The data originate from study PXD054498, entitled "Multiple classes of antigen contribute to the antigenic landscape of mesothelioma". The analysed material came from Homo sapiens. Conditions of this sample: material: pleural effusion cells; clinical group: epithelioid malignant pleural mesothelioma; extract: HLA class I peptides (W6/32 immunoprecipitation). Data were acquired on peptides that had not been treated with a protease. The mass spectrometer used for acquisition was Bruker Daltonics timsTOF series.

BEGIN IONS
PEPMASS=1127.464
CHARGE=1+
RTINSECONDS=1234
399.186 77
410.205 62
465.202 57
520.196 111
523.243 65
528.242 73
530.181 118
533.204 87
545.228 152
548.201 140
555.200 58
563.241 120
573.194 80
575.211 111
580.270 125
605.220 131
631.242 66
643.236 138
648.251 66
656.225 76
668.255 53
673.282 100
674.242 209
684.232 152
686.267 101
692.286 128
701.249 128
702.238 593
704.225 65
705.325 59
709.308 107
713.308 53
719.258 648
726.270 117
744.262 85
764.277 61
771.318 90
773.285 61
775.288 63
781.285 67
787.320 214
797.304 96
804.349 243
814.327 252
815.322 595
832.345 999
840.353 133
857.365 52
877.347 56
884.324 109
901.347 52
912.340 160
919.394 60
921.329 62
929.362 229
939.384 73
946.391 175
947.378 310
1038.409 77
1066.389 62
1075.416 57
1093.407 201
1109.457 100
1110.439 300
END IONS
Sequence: ATDMEGNLNY, 99%
Theoretical neutral mass: 1126.4601 Da; Intensity explained: 58%; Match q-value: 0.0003; Organism: Homo sapiens
Fragment annotation: 520.196: a5; 523.243: y4; 530.181: b5-H2O; 548.201: b5; 563.241: y5-NH3; 580.270: y5; 605.220: b6; 692.286: y6-NH3; 701.249: b7-H2O; 702.238: b7-NH3; 709.308: y6; 719.258: b7; 804.349: a8; 814.327: b8-H2O; 815.322: b8-NH3; 832.345: b8; 840.353: y7; 929.362: b9-NH3; 946.391: b9; 1038.409: y9-H2O; 1109.457: p-H2O; 1110.439: p-NH3